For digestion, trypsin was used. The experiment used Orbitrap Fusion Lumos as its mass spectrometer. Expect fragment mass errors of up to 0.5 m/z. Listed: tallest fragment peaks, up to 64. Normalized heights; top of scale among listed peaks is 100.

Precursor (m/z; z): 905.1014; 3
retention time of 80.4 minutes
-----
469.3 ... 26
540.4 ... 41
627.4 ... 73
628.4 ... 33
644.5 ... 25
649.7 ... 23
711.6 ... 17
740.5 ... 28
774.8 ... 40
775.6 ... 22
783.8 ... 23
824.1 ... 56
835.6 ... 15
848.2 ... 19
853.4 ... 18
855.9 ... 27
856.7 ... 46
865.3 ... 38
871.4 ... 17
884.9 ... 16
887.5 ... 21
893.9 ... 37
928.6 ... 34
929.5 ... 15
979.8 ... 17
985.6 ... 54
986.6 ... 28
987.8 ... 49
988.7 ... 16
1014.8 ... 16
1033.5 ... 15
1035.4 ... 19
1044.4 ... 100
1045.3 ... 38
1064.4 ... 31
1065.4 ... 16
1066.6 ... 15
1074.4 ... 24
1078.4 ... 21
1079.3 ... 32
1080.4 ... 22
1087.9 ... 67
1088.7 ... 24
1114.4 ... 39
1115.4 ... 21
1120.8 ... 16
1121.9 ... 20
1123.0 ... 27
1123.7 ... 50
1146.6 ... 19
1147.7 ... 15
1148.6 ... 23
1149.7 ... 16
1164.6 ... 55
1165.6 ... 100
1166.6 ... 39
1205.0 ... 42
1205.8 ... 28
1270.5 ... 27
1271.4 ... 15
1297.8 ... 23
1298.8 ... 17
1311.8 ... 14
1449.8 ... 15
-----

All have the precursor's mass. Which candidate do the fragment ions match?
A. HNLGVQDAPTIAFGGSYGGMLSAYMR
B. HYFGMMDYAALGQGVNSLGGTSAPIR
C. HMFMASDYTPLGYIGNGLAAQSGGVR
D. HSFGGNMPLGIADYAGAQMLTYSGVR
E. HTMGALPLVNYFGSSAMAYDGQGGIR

A, that is, HNLGVQDAPTIAFGGSYGGMLSAYMR. How many b and y ions does each candidate match? 22 for A, 6 for B, 3 for C, 7 for D and 4 for E.

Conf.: very high
Assignments: 469.3 = y3 | 540.4 = y4 | 627.4 = y5 | 740.5 = y6 | 871.4 = y7 | 928.6 = y8 | 985.6 = y9 | 1148.6 = y10 | 835.6 = b8 | 711.6 = b14^2 | 865.3 = b17^2 | 893.9 = b18^2 | 987.8 = b20^2 | 1044.4 = b21^2 | 1087.9 = b22^2 | 1205.0 = b24^2 | 1270.5 = b25^2 | 1146.6 = b11 or y22^2 | 628.4 = y5 iso1 | 929.5 = y8 iso1 | 986.6 = y9 iso1 | 1149.7 = y10 iso1